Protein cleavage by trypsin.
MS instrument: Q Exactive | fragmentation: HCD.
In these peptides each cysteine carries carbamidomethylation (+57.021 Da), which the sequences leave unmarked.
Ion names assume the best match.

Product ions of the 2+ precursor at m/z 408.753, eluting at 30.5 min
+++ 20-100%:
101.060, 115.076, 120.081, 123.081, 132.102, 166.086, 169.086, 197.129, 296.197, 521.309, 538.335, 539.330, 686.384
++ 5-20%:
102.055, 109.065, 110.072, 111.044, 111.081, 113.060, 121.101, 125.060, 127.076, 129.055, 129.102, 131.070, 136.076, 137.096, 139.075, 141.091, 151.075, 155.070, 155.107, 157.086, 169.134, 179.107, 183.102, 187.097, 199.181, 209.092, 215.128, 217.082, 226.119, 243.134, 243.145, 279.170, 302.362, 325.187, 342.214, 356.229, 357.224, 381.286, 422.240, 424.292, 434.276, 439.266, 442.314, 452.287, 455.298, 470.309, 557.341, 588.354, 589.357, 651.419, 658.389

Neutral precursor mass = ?
815.491 Da, i.e. (m/z − 1.00728) × 2.

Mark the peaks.
| m/z | ion |
|---|---|
| 120.08 | imm. F |
| 166.09 | y1 |
| 226.12 | b2-NH3 |
| 243.15 | b2 |
| 279.17 | y2 |
| 296.20 | int(PVV) |
| 422.24 | b4-NH3 |
| 424.29 | int(KPVV) |
| 439.27 | b4 |
| 521.31 | b5-NH3 |
| 538.34 | b5 |
| 651.42 | b6 |

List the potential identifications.
NKPVVLF (confidence 90%)

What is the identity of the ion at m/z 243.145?
m/z 243.145 is identified as b2, representing the first 2 residues (NK), charge 1+.